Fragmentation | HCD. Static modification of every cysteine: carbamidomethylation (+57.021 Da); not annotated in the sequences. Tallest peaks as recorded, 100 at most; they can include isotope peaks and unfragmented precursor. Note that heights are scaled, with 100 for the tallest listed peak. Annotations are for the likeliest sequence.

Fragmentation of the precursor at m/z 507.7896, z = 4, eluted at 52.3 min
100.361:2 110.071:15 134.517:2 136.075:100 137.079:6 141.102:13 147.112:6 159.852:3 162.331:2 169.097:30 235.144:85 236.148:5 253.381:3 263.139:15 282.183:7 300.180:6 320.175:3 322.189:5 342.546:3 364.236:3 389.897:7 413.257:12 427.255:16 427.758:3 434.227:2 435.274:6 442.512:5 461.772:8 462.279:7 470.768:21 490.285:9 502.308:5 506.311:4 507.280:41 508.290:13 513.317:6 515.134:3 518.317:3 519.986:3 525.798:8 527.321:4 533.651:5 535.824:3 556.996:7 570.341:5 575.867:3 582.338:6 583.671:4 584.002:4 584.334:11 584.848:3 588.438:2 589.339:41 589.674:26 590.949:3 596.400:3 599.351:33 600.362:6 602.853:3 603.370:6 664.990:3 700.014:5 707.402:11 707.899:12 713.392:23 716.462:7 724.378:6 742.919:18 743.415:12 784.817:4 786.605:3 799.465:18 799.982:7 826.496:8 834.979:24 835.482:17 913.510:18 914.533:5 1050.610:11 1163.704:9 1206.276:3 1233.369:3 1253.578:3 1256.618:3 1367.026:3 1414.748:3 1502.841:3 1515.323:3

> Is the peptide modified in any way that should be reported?
None.

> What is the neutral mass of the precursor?
In daltons, 2027.129, from (m/z − 1.00728) × 4.

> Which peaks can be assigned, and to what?
y4 (502.308), y5 (599.351), y5^2+ (300.180), y6 (713.392), y8 (913.510), y9^2+ (525.798), y10^2+ (582.338), y12^2+ (707.402), y13^2+ (742.919), y14^2+ (799.465), y15^2+ (834.979), y15^3+ (556.996), y16^3+ (589.339), b2 (263.139), a2 (235.144), PA-CO internal (141.102), PA internal (169.097), PAI internal (282.183), IAH internal (322.189), HLI internal (364.236), IAHL internal (435.274), immonium H (110.071), immonium Y (136.075), immonium Y iso1 (137.079), a2 iso1 (236.148), y16^3+ iso1 (589.674), y12^2+ iso1 (707.899), y13^2+ iso1 (743.415), y15^2+ iso1 (835.482)

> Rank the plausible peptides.
YVPAIAHLIHSLNPVREV
Estimated confidence: near certain, 99%

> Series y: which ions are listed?
y4, y5, y6, y8, y9, y10, y12, y13, y14, y15 and y16.

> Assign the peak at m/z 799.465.
m/z 799.465: y14^2+, the last 14 residues (IAHLIHSLNPVREV), charge 2+.

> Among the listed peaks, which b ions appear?
b2.

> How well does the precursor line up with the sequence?
Expected m/z 507.7902; deviation -1.1 ppm.